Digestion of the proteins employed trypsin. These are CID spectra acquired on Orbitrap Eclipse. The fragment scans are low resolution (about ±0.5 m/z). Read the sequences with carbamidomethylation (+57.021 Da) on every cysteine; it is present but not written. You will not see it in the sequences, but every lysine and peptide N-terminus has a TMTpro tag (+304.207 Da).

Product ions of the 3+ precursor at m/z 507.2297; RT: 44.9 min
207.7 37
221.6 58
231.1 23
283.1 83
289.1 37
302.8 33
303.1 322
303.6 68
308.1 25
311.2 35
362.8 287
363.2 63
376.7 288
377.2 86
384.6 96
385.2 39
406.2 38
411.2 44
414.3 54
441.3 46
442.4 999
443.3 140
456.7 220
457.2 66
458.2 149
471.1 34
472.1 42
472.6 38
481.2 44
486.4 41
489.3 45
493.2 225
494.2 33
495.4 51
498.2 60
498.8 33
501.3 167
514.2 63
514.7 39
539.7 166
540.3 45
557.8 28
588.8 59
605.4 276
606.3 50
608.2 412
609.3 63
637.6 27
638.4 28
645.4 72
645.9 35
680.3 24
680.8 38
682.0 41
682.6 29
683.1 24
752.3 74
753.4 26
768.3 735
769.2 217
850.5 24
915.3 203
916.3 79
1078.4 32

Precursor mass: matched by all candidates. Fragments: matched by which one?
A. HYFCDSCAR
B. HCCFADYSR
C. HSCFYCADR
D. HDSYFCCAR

A - HYFCDSCAR. Matched b and y ions by option: 19 for A, 5 for B, 4 for C and 8 for D.

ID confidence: 99%
Ion assignments: 406.2 y(3) +CAR; 493.2 y(4) +S; 608.2 y(5) +D; 768.3 y(6) +C; 384.6 y(6)++; 915.3 y(7) +F; 458.2 y(7)++; 1078.4 y(8) +Y; 539.7 y(8)++; 442.4 b(1) +H; 605.4 b(2) +Y; 303.1 b(2)++; 752.3 b(3) +F; 376.7 b(3)++; 456.7 b(4)++ +C; 514.2 b(5)++ +D; 557.8 b(6)++ +S; 414.3 a(1); 501.3 precursor-H2O+++; 443.3 b(1) iso1; 494.2 y(4) iso1; 606.3 b(2) iso1; 609.3 y(5) iso1; 753.4 b(3) iso1; 769.2 y(6) iso1; 916.3 y(7) iso1